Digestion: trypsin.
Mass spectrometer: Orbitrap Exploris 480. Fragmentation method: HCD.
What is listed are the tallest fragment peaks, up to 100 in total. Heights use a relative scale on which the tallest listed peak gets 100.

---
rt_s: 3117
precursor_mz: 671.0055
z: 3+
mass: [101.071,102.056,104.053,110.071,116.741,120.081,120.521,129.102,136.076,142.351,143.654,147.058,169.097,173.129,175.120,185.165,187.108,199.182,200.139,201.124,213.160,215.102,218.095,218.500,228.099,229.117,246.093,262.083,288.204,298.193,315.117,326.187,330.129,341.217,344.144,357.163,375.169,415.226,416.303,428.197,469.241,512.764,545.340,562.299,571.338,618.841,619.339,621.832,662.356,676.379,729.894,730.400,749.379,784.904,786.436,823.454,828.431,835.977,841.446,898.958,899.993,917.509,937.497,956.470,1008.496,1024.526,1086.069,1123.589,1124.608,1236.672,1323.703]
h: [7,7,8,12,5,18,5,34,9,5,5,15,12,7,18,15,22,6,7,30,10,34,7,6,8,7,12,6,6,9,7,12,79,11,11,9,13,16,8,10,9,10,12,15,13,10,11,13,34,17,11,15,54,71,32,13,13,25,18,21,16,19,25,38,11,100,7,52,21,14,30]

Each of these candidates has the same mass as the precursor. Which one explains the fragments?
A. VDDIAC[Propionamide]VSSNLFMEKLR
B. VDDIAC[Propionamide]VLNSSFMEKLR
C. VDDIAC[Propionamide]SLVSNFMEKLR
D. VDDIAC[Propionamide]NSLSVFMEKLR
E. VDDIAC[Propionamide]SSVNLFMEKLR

Candidate C, VDDIAC[Propionamide]SLVSNFMEKLR. The counts of b and y ions that match are 15 for A, 15 for B, 23 for C, 15 for D and 17 for E.

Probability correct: 0.90
Peak annotations: 175.120 [y1+ +R] | 288.204 [y2+ +L] | 416.303 [y3+ +K] | 545.340 [y4+ +E] | 676.379 [y5+ +M] | 823.454 [y6+ +F] | 937.497 [y7+ +N] | 469.241 [y7++] | 1024.526 [y8+ +S] | 512.764 [y8++] | 1123.589 [y9+ +V] | 562.299 [y9++] | 1236.672 [y10+ +L] | 618.841 [y10++] | 1323.703 [y11+ +S] | 662.356 [y11++] | 749.379 [y12++ +C[Propionamide]] | 784.904 [y13++ +A] | 841.446 [y14++ +I] | 898.958 [y15++ +D] | 956.470 [y16++ +D] | 215.102 [b2+ +VD] | 330.129 [b3+ +D] | 200.139 [y3-NH3++] | 187.108 [a2+] | 173.129 [SL-CO internal] | 185.165 [LV-CO internal] | 201.124 [SL internal] | 213.160 [LV internal] | 229.117 [DI internal] | 262.083 [C[Propionamide]S internal] | 344.144 [DDI internal] | 375.169 [C[Propionamide]SL internal] | 102.056 [imm. E] | 104.053 [imm. M] | 120.081 [imm. F] | 619.339 [y10++ iso1]